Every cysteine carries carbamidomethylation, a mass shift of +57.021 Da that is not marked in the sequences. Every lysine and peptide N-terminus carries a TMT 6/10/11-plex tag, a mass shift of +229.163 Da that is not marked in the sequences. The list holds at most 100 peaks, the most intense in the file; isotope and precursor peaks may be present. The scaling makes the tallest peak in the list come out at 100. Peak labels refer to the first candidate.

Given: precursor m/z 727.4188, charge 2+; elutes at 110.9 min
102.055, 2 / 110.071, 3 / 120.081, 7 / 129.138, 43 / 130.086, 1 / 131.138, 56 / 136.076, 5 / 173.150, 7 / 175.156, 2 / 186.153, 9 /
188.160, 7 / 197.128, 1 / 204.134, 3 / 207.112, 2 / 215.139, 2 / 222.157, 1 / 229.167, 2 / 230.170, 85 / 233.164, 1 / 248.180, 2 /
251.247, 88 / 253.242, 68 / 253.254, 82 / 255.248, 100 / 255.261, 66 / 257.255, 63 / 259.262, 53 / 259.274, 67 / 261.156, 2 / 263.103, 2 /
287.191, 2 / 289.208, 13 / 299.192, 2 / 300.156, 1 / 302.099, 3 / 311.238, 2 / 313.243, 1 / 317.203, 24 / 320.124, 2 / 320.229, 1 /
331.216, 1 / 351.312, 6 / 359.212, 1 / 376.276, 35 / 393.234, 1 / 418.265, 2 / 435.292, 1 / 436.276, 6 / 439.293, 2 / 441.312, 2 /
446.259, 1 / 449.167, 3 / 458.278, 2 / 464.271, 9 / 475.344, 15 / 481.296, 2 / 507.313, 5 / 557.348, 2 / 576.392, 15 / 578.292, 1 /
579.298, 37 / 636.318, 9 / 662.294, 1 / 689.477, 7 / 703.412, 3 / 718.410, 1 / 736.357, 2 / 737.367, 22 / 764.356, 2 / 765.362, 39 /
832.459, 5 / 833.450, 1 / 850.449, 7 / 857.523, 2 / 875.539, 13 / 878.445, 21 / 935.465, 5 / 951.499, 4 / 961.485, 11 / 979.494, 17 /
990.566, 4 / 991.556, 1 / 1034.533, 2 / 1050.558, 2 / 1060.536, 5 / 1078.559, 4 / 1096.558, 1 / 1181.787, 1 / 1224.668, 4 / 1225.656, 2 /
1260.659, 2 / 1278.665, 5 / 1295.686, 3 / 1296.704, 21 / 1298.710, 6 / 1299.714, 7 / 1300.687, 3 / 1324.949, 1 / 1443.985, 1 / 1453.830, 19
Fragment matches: y1 +K = 376.276, y2 +V = 475.344, y3 +T = 576.392, y4 +L = 689.477, y6 +GE = 875.539, y7 +N[Deamidated] = 990.566, b1 +S = 317.203, b2 +F = 464.271, b3 +N[Deamidated] = 579.298, b4 +G = 636.318, b5 +E = 765.362, b6 +L = 878.445, b7 +T = 979.494, b8 +V = 1078.559, y6-H2O = 857.523, b2-H2O = 446.259, b7-H2O = 961.485, a1 = 289.208, a2 = 436.276, a5 = 737.367, a6 = 850.449, a7 = 951.499, prec-H2O^2 = 718.410, prec = 1453.830, internal GEL = 300.156, internal N[Deamidated]GE = 302.099, internal FN[Deamidated]G = 320.124, internal FN[Deamidated]GE = 449.167, imm. E = 102.055, imm. F = 120.081, intact tag = 230.170, tag reporter = 129.138, tag reporter = 131.138
Proposed peptide: SFN[Deamidated]GELTVK
How sure: 99%
Alternative assignments: -
Modified residues: deamidation on N3 | Mass error: +0.0 ppm | Share of listed intensity explained: 41% | Backbone bonds with an ion: 8 of 8 | Residues the ladder does not order: none

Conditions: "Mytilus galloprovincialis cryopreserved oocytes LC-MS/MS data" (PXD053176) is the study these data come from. The sample was sourced from Mytilus galloprovincialis. Proteins were proteolysed with trypsin. The spectra were recorded on LTQ Orbitrap Elite.